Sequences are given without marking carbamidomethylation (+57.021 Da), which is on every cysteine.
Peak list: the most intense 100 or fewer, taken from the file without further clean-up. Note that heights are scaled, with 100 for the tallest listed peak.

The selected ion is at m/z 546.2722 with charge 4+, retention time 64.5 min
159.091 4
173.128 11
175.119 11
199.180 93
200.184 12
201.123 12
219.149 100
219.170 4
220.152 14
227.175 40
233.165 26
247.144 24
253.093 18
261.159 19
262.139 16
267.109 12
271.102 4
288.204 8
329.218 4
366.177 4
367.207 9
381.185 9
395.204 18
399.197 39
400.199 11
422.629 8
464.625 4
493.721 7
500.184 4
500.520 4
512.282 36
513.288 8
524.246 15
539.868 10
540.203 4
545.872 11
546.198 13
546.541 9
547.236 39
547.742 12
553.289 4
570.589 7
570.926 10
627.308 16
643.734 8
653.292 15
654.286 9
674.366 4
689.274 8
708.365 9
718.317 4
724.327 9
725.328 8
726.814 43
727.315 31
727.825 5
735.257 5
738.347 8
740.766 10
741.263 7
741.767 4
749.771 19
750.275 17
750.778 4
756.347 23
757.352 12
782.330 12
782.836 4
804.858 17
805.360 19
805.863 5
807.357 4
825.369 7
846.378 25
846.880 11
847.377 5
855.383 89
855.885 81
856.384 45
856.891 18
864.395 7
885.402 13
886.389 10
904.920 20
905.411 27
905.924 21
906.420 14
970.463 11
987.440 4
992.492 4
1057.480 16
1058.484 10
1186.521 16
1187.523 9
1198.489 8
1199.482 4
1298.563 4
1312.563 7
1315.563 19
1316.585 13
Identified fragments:
173.128	int VT-CO
199.180	a2+
200.184	a2+ isotope
201.123	int VT
219.149	int FV-CO
220.152	int FV-CO isotope
227.175	b2+
233.165	int LF-CO
247.144	int FV
253.093	int HD
261.159	int LF
262.139	y2+
267.109	int HE
366.177	int VHE
381.185	y3-H2O+
395.204	int TGVH
399.197	y3+
400.199	y3+ isotope
493.721	y8++
512.282	y4+
513.288	y4+ isotope
570.589	y15+++
570.926	y15+++ isotope
627.308	y5+
726.814	y12++
727.315	y12++ isotope
738.347	y6-H2O+
756.347	y6+
757.352	y6+ isotope
804.858	y14++
805.360	y14++ isotope
805.863	y14++ 2nd isotope
846.378	y15-H2O++
846.880	y15-H2O++ isotope
847.377	y15-H2O++ 2nd isotope
855.383	y15++
855.885	y15++ isotope
856.384	y15++ 2nd isotope
856.891	y15++ 3rd isotope
904.920	y16++
1057.480	y9+
1058.484	y9+ isotope
1186.521	y10+
1187.523	y10+ isotope
1315.563	y11+
Call: ILFVTGVHEEATEEDIHDK
Estimated confidence: 99%
PTMs: none
Monoisotopic mass: 2181.0590 Da
Mass error: +0.3 ppm
Backbone bonds with an ion: 14 of 18
Order taken from the database: G6-V7, T12-E13, D18-K19

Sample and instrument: Sample: Homo sapiens. Sample conditions: strain: LoVo. The experiment used HCD for fragmentation.